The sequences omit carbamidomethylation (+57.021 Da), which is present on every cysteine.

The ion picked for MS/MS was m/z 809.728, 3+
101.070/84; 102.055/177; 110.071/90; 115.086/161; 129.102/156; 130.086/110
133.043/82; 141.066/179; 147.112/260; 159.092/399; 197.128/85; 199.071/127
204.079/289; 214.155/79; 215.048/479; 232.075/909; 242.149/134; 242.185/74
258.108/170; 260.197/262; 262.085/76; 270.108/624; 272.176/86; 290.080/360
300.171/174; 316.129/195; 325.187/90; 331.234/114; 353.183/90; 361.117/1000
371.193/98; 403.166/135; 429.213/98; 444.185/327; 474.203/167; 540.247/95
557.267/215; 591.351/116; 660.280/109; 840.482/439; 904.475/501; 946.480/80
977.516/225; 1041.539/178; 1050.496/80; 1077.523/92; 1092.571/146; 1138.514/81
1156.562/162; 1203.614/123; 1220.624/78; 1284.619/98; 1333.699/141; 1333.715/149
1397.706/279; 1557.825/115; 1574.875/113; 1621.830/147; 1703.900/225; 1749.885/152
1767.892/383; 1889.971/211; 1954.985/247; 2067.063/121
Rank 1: ACELWEQILQDHPTDM[+15.9949]LALK - very strong
Modified residues: oxidation on M16
Elemental formula: C106H167N27O34S2
Share of listed intensity explained: 74%
Precursor neutral mass: 2426.162 Da
Order taken from the database: A1-C2, E6-I8, P13-D15, M16-L17
Matched peaks: 147.112 -> y1 +K, 260.197 -> y2 +L, 331.234 -> y3 +A, 591.351 -> y5 +M[+15.9949]L, 904.475 -> y8 +PTD, 1041.539 -> y9 +H, 1156.562 -> y10 +D, 1284.619 -> y11 +Q, 1397.706 -> y12 +L, 1767.892 -> y15 +EQI, 2067.063 -> y17 +LW, 232.075 -> b2 +AC, 361.117 -> b3 +E, 474.203 -> b4 +L, 660.280 -> b5 +W, 129.102 -> y1-H2O, 130.086 -> y1-NH3, 242.185 -> y2-H2O, 840.482 -> y8-CH4SO, 1092.571 -> y10-CH4SO, 1220.624 -> y11-CH4SO, 1333.715 -> y12-CH4SO, 1621.830 -> y14-NH3, 1703.900 -> y15-CH4SO, 1749.885 -> y15-H2O, 1889.971 -> y16-CH4SO, 204.079 -> a2, 214.155 -> internal-QI-CO, 242.149 -> internal-QI, 258.108 -> internal-EQ, 262.085 -> internal-CE-CO, 272.176 -> internal-LW-CO, 290.080 -> internal-CE, 300.171 -> internal-LW, 316.129 -> internal-WE, 353.183 -> internal-EQI-H2O, 371.193 -> internal-EQI, 403.166 -> internal-CEL, 429.213 -> internal-ELW, 444.185 -> internal-WEQ, 101.070 -> imm. Q, 102.055 -> imm. E, 110.071 -> imm. H, 133.043 -> imm. C(cam), 159.092 -> imm. W

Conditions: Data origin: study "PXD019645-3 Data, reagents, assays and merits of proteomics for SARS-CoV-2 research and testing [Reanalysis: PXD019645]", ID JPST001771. Sample details: material: cells. Protease for the digest: trypsin. The instrument was Orbitrap Fusion Lumos.